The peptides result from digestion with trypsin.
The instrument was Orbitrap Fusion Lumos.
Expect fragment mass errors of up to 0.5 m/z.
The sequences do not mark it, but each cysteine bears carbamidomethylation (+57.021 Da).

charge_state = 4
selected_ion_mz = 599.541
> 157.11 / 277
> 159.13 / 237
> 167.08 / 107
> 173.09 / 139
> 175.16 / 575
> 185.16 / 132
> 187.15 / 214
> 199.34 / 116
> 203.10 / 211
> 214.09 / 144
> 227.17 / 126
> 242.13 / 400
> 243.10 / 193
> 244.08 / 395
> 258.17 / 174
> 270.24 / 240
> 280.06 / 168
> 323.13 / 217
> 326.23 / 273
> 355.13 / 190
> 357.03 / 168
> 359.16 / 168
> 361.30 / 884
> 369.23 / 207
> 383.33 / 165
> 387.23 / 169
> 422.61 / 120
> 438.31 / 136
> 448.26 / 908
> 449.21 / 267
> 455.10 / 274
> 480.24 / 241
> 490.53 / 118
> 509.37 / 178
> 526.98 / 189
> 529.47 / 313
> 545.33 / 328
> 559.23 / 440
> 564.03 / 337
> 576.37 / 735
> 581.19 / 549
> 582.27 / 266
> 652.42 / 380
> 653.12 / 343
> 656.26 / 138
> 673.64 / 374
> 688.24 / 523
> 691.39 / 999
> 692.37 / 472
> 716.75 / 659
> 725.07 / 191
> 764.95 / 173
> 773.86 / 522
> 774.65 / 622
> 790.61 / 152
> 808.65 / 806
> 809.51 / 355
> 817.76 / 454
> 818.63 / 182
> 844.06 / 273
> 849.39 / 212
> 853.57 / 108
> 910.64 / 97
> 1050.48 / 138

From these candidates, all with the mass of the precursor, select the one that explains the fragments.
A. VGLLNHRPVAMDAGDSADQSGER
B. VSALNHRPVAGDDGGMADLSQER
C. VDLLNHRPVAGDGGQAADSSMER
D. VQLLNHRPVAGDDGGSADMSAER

Answer: A (VGLLNHRPVAMDAGDSADQSGER). The b and y ions that match come to 18 for A, 7 for B, 6 for C and 9 for D.

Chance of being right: 0.99
Marked peaks: 175.16: y1, 361.30: y3, 448.26: y4, 576.37: y5, 691.39: y6, 849.39: y8, 157.11: b2, 270.24: b3, 383.33: b4, 790.61: b7, 529.47: b10^2+, 652.42: b12^2+, 688.24: b13^2+, 716.75: b14^2+, 773.86: b15^2+, 817.76: b16^2+, 545.33: b16^3+, 910.64: b18^2+, 764.95: b15-H2O^2+, 808.65: b16-H2O^2+, 844.06: b17-H2O^2+, 449.21: y4 isotope, 692.37: y6 isotope